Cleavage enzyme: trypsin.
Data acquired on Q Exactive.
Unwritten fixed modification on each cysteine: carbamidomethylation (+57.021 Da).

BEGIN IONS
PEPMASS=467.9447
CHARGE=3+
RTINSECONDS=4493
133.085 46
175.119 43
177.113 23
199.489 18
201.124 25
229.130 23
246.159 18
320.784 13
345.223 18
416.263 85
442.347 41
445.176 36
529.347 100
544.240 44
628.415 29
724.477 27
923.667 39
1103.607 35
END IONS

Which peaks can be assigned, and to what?
175.119: y1
201.124: a2
229.130: y2-NH3
246.159: y2
345.223: y3
416.263: y4
445.176: b4-H2O
529.347: y5
544.240: b5-H2O
628.415: y6
724.477: y7-NH3

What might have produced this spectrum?
1. DIM(ox)SVVLVIAVAR	firm

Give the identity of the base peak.
At m/z 529.347: y5, corresponding to the last 5 residues (IAVAR), charge 1+.

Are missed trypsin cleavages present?
There are none.

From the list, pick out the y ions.
y1, y2, y3, y4, y5 and y6.